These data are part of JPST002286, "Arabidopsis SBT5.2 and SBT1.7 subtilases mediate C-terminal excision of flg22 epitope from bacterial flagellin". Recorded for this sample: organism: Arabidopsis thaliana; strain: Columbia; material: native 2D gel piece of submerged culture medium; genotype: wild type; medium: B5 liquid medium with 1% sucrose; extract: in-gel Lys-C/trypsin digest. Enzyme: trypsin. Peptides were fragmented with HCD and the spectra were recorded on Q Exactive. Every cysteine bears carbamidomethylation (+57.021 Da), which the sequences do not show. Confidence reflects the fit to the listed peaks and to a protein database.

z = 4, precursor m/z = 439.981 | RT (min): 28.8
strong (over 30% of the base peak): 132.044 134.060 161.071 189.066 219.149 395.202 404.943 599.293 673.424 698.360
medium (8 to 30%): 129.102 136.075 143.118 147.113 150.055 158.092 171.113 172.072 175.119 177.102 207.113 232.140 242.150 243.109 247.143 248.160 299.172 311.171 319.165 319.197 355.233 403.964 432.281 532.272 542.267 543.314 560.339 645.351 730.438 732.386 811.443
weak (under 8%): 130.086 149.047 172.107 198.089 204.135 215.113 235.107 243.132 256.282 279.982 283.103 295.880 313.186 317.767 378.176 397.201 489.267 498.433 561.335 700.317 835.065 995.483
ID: FVLESQGNAIVGFYGR
Match confidence: almost certain, 99%
Modifications: none | Molecular formula: C81H121N21O23 | Share of listed intensity explained: 27% | Bond coverage: 9 of 15 | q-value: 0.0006 | Residues whose order the peaks leave open: F1-V2, L3-E4, S5-A9
Ions assigned:
mz,ion
136.075,imm Y
158.092,y1-NH3
175.119,y1
215.113,y2-NH3
219.149,a2
232.140,y2
243.109,internal GNA
247.143,b2
299.172,internal NAI
378.176,y3-NH3
395.202,y3
489.267,b4
542.267,y4
599.293,y5
698.360,y6
811.443,y7